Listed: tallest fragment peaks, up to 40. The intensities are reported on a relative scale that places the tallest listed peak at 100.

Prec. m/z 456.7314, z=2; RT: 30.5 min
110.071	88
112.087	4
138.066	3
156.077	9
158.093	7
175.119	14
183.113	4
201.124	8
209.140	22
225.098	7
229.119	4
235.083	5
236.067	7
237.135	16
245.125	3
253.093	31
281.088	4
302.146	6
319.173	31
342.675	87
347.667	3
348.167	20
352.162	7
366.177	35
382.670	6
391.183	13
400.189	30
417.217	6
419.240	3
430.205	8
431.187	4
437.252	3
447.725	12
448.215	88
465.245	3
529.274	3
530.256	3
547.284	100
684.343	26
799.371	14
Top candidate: LDHVEGSR
Conf.: 99%
Mods: none
Monoisotopic mass: 911.4461 Da
Matched intensity: 93%
Bonds covered: 6 of 7
Specificity: one end was not made by the enzyme
Order not shown by the fragments: G6-S7
Identified fragments: H immonium at 110.071; R-NH3 immonium at 112.087; y1-NH3+ at 158.093; y1+ at 175.119; a2+ at 201.124; internal HV-CO at 209.140; internal DH-CO at 225.098; b2+ at 229.119; internal HV at 237.135; y2-NH3+ at 245.125; internal DH at 253.093; y3-NH3+ at 302.146; y3+ at 319.173; y6++ at 342.675; b3-H2O+ at 348.167; internal DHV at 352.162; b3+ at 366.177; y7-H2O++ at 391.183; y7++ at 400.189; y4-H2O+ at 430.205; y4-NH3+ at 431.187; a4+ at 437.252; parent-H2O++ at 447.725; y4+ at 448.215; b4+ at 465.245; y5-H2O+ at 529.274; y5-NH3+ at 530.256; y5+ at 547.284; y6+ at 684.343; y7+ at 799.371

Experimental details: Digestion: trypsin. These are HCD spectra.